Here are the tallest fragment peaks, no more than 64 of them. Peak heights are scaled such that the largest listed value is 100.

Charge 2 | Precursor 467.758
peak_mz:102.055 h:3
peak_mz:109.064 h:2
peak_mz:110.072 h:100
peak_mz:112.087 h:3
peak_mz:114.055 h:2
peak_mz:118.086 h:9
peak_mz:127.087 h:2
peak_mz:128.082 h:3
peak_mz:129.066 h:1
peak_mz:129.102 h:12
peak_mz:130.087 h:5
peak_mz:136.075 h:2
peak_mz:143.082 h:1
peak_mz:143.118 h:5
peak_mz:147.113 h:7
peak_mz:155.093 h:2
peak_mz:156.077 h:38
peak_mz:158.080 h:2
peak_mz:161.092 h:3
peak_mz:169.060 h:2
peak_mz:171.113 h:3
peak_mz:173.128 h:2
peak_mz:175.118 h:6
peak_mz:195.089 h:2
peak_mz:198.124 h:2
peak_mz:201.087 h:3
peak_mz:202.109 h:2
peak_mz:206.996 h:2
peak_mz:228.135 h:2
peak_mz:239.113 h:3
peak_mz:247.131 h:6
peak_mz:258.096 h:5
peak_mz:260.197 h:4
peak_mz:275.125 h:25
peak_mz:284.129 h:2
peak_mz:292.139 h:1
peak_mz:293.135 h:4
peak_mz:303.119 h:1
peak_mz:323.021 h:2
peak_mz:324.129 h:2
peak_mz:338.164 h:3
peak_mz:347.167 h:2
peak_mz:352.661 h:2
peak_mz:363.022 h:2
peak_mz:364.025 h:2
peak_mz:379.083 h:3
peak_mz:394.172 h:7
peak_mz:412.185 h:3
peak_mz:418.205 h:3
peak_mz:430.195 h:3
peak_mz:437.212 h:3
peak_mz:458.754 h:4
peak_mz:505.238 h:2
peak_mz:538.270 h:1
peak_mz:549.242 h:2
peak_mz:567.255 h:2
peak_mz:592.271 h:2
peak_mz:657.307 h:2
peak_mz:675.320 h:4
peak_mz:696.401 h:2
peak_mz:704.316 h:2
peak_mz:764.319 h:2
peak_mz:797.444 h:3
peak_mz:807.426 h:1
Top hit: HTIHGEIK
Probability correct: 65%
Alternative assignments: none in contention
Precursor neutral mass: 933.501 Da
Peaks accounted for: 102.055 is imm E | 110.072 is imm H | 129.102 is y1-H2O | 130.087 is y1-NH3 | 147.113 is y1 | 239.113 is b2 | 260.197 is y2 | 324.129 is internal HGE | 338.164 is b6²⁺ | 437.212 is internal IHGE | 458.754 is p-H2O²⁺ | 657.307 is b6-H2O | 675.320 is b6 | 696.401 is y6 | 797.444 is y7

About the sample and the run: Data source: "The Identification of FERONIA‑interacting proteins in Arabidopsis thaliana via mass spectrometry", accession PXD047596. The sample was taken from Arabidopsis thaliana. The peptides result from digestion with trypsin. Instrument = Q Exactive HF-X; fragmentation = HCD.